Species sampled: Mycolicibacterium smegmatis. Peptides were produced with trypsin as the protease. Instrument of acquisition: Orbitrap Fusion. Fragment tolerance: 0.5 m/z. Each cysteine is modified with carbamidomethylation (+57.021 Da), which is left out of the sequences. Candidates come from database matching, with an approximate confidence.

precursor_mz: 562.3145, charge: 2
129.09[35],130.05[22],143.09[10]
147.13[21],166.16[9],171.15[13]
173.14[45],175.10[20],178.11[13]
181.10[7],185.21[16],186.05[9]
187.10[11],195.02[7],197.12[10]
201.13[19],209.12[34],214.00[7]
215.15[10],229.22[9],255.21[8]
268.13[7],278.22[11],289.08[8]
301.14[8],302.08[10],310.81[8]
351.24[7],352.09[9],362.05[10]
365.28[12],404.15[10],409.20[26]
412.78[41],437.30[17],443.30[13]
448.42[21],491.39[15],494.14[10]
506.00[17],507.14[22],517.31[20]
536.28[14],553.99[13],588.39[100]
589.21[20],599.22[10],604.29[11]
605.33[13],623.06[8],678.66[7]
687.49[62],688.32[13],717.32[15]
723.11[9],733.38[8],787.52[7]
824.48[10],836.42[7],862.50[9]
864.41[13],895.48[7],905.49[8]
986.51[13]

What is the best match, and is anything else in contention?
- LDAHVATLQR, secure, 99%

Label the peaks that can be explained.
175.10: y1; 201.13: a2; 229.22: b2; 409.20: a4; 412.78: y7++; 437.30: b4; 448.42: y8++; 506.00: y9++; 517.31: y4; 536.28: b5; 588.39: y5; 589.21: y5 13C; 687.49: y6; 688.32: y6 13C; 824.48: y7; 895.48: y8